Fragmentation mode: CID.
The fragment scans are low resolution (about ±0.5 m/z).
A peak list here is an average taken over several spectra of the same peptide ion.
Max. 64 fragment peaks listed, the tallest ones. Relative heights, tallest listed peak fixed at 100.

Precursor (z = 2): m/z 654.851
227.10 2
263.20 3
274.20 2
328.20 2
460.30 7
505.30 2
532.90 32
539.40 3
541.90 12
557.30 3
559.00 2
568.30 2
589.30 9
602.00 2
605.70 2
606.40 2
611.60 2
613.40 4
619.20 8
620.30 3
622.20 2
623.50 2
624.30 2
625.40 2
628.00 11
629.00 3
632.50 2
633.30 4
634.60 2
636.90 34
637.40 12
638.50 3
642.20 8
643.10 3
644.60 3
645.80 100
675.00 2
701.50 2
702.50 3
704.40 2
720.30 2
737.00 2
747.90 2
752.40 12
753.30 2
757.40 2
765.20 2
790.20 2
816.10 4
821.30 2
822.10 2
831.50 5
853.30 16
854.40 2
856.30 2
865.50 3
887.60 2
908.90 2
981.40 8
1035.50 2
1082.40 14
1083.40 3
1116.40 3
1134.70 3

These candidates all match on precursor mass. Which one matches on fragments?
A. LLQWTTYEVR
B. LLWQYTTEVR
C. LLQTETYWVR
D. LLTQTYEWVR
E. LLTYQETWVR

D; LLTQTYEWVR. Matching b and y ions: 7 for A, 8 for B, 9 for C, 14 for D and 11 for E.

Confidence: 0.99
Marked peaks: y3 460.30 | y4 589.30 | y5 752.40 | y6 853.30 | y7 981.40 | y8 1082.40 | y8 2+ 541.90 | b3 328.20 | b5 557.30 | b6 720.30 | b8 1035.50 | b9 1134.70 | y8-H2O 2+ 532.90 | b5-H2O 539.40 | b7-H2O 831.50 | b9-H2O 1116.40 | prec-H2O 2+ 645.80 | y5 13C 753.30 | y6 13C 854.40 | y8 13C 1083.40